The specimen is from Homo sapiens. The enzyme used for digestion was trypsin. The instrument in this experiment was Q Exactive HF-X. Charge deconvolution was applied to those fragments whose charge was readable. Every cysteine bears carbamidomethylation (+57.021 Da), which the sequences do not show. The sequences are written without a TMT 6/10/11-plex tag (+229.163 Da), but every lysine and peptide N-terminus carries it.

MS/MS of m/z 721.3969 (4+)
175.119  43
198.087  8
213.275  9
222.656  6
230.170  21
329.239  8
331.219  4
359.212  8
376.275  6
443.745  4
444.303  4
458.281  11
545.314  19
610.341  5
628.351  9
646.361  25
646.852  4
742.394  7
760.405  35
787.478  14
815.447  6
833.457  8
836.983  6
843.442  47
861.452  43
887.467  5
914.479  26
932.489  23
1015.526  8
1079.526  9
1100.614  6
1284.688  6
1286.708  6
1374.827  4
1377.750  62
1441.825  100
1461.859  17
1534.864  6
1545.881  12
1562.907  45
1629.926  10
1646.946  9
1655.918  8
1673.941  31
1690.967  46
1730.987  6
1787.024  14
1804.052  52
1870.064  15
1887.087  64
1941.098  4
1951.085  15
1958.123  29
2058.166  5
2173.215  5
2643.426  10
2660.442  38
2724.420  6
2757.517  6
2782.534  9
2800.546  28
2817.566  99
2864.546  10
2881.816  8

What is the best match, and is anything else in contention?
#1 EVSTNTAM(ox)IQTSKTEITELRR (confidence 99%)

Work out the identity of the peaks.
- 1887.087: y14-CH4SO
- 1804.052: y13
- 843.442: b6-H2O
- 1690.967: y12
- 1562.907: y11
- 861.452: b6
- 175.119: y1
- 760.405: b5
- 1673.941: y12-NH3
- 1958.123: y15-CH4SO
- 914.479: b7-H2O
- 646.361: b4
- 932.489: b7
- 230.170: whole tag
- 545.314: b3
- 1461.859: y10
- 1951.085: y14
- 787.478: y6
- 1787.024: y13-NH3
- 1545.881: y11-NH3
- 458.281: b2
- 1079.526: b8
- 628.351: b4-H2O
- 833.457: a6
- 359.212: b1
- 1015.526: b8-CH4SO
- 742.394: b5-H2O
- 836.983: y12-H2O++
- 222.656: y3++
- 2173.215: y17-CH4SO
- 331.219: y2
- 444.303: y3
- 1374.827: y9

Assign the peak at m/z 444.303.
The peak at m/z 444.303 belongs to y3, i.e. the last 3 residues (LRR), charge 1+.

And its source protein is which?
Keratin, type I cytoskeletal 13 (KRT13, P13646), residues 306 to 326.

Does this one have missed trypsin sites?
2 in total, after K13 and R20.